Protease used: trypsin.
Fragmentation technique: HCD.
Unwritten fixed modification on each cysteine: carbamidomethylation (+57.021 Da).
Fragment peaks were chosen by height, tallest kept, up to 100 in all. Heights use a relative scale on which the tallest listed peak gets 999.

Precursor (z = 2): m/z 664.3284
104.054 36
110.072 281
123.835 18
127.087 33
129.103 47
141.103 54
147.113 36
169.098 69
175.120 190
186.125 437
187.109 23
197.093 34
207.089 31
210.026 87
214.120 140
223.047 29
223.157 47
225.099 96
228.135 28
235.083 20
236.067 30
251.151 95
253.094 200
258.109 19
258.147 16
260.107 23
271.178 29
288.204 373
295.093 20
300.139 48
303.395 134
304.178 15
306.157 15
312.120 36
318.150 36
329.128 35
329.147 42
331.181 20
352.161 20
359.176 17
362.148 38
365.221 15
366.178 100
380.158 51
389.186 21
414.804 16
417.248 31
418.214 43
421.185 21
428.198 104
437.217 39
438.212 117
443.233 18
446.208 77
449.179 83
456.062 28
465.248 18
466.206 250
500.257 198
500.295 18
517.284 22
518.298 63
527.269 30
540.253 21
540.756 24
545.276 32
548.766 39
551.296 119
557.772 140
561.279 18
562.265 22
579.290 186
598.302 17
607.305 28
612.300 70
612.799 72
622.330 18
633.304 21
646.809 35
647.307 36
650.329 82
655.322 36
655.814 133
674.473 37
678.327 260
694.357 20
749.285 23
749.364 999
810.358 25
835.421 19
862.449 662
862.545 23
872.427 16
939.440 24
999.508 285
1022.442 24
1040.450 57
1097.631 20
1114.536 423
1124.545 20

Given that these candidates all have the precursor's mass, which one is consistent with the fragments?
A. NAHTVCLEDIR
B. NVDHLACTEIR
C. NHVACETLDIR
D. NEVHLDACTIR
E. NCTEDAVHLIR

(B)

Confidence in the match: 99%
Ion assignments: 175.120 -> y1, 288.204 -> y2, 417.248 -> y3, 518.298 -> y4, 678.327 -> y5, 749.364 -> y6, 862.449 -> y7, 999.508 -> y8, 500.257 -> y8(2+), 1114.536 -> y9, 557.772 -> y9(2+), 607.305 -> y10(2+), 214.120 -> b2, 329.147 -> b3, 466.206 -> b4, 579.290 -> b5, 650.329 -> b6, 810.358 -> b7, 1040.450 -> b9, 271.178 -> y2-17, 366.178 -> y6-18(2+), 548.766 -> y9-18(2+), 598.302 -> y10-18(2+), 197.093 -> b2-17, 312.120 -> b3-17, 449.179 -> b4-17, 561.279 -> b5-18, 562.265 -> b5-17, 633.304 -> b6-17, 1022.442 -> b9-18, 186.125 -> a2, 438.212 -> a4, 551.296 -> a5, 622.330 -> a6, 655.322 -> prec-18(2+), 655.814 -> prec-17(2+), 223.157 -> internal HL-28, 225.099 -> internal DH-28, 251.151 -> internal HL, 253.094 -> internal DH, 352.161 -> internal VDH, 437.217 -> internal DHLA, 446.208 -> internal LACT, 465.248 -> internal VDHL, 110.072 -> immonium H